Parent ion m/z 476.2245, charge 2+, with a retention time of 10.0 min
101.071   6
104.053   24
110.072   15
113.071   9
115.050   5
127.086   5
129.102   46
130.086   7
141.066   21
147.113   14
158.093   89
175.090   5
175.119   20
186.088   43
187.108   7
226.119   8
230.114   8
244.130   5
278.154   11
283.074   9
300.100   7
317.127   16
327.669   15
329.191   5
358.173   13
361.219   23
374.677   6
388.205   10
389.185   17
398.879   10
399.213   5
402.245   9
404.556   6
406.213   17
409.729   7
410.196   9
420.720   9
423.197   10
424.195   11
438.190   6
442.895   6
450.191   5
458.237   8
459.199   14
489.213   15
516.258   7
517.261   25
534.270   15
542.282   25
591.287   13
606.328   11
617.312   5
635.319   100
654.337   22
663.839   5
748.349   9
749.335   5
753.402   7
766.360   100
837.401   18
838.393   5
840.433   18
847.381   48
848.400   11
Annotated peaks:
| m/z | ion |
|---|---|
| 147.11 | y1 |
| 278.15 | y2 |
| 406.21 | y3 |
| 534.27 | y4 |
| 635.32 | y5 |
| 766.36 | y6 |
| 837.40 | y7 |
| 186.09 | b2 |
| 317.13 | b3 |
| 129.10 | y1-H2O |
| 130.09 | y1-NH3 |
| 388.21 | y3-H2O |
| 389.19 | y3-NH3 |
| 516.26 | y4-H2O |
| 617.31 | y5-H2O |
| 748.35 | y6-H2O |
| 749.34 | y6-NH3 |
| 374.68 | y6-H2O++ |
| 410.20 | y7-H2O++ |
| 300.10 | b3-NH3 |
| 158.09 | a2 |
| 230.11 | internal TQ |
| 358.17 | internal TQQ |
| 489.21 | internal MTQQ |
| 101.07 | imm(Q) |
| 104.05 | imm(M) |
Putative peptide: NAMTQQMK (0.99)
Modified residues: none | Chemical formula: C37H66N12O13S2 | Mass error: +3.2 ppm | Matched intensity: 58% | Cleavages seen: 7 of 7 | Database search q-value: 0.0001 | Source protein: Band 7 protein:Stomatin (MMP1036, Q6LYF5) | Residues: 170-177 | Organism: Methanococcus maripaludis | Measured neutral mass: 950.434 Da | Order not fixed by the main ion series: none
Probably mixed in: VDKGSVSVHDNLR (3+), giving y1 175.12, y3 402.25, y5 654.34, y6 753.40, y7 840.43

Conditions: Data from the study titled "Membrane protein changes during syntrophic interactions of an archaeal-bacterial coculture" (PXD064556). Species listed for the study: Nitratidesulfovibrio vulgaris str. Hildenborough and Methanococcus maripaludis S2. Recorded for this sample: treatment: monoculture; material: whole cells; medium: CCMA medium, anaerobic, 37 °C; time: stationary phase. Proteolytic enzyme: trypsin. Spectra from Orbitrap Exploris 480, fragmentation method HCD.